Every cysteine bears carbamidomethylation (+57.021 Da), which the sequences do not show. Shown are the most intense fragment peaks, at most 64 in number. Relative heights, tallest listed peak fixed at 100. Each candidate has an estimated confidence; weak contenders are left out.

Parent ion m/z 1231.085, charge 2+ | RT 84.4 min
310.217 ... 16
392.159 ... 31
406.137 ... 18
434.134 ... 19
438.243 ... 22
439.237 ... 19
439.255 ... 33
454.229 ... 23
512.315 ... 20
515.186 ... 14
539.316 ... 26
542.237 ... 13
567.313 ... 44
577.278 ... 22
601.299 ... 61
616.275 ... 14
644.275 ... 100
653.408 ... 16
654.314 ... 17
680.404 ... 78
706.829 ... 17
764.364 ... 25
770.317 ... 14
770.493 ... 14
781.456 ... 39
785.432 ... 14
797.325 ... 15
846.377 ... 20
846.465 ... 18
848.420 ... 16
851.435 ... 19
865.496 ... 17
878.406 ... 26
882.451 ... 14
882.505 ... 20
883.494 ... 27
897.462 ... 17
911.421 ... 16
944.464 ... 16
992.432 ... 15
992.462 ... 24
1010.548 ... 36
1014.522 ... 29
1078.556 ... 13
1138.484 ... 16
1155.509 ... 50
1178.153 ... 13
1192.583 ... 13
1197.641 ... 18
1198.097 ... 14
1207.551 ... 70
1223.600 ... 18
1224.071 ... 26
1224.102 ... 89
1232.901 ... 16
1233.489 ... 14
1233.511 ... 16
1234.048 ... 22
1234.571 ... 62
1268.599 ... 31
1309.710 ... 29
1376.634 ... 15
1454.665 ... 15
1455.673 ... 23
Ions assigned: 406.137 [a4+], 434.134 [b4+], 577.278 [y4+], 616.275 [a6+], 644.275 [b6+], 911.421 [b9+], 1014.522 [y17++], 1207.551 [y9+]
ID: EGSCPIPGLTELPPCYICLER [very likely, 90%]
Explained intensity: 17%
Bonds covered: 5 of 20
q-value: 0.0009
Order not fixed by the main ion series: E1-C4, P5-I6, P7-L9, T10-L12, P13-I17, C18-R21

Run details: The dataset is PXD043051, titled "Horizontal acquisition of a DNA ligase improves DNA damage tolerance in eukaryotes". Organism: Adineta vaga. Experimental condition: material: whole animal soluble protein extract. Protein digestion was performed with trypsin. The instrument in this experiment was timsTOF Pro.